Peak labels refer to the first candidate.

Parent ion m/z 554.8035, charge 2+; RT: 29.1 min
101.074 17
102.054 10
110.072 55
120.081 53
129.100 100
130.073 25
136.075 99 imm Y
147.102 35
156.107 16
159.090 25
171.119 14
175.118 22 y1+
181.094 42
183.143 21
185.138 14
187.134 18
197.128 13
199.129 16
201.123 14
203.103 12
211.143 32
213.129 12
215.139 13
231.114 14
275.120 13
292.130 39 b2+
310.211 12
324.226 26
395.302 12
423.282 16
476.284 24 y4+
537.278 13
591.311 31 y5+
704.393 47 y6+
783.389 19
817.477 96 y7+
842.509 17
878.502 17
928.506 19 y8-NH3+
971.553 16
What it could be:
* YQLIDSTLR - 99%
Modifications: none | Molecular formula: C49H81N13O16 | Calculated mass: 1107.5924 Da | Intensity explained: 34% | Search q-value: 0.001 | Peptide ends: one end was not made by the enzyme

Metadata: The digesting enzyme was trypsin.